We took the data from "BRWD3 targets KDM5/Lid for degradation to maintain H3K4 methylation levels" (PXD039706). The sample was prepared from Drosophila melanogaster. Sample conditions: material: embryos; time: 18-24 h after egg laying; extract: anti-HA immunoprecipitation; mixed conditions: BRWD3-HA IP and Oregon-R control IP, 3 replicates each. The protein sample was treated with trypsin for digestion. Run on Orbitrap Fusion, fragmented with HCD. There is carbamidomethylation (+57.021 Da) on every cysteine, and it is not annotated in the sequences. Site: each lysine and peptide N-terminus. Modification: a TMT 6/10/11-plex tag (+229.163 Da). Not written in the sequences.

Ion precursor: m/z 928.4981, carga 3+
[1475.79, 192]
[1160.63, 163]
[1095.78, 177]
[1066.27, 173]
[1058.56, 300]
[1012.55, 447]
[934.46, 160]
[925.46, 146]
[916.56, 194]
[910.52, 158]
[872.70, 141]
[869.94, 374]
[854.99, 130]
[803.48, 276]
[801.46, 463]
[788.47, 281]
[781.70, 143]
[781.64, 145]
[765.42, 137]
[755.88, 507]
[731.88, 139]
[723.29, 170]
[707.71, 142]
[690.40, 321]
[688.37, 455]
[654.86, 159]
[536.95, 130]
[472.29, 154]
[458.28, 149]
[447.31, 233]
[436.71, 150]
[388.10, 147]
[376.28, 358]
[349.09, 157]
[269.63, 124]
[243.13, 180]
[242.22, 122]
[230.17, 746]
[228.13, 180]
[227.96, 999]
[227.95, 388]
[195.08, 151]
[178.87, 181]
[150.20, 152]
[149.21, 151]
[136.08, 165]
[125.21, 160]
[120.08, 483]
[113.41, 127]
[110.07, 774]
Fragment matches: 376.28 y1; 447.31 y2; 690.40 y4; 803.48 y5; 916.56 y6; 1160.63 y8; 1475.79 y11; 472.29 b2; 688.37 b4; 801.46 b5; 1058.56 b7; 654.86 b9²⁺; 755.88 b11²⁺; 869.94 b13²⁺; 934.46 b14²⁺; 925.46 b14-H2O²⁺; 228.13 int. LN; 243.13 int. EL; 110.07 imm(H); 230.17 cleaved tag
Peptide call: LESELQT[Formyl]LHSDLDELLNEAK - 85%
PTMs: formylation on T7
Theoretical neutral mass: 2782.4642 Da
Precursor error: +3.0 ppm
Neutral mass: 2782.472 Da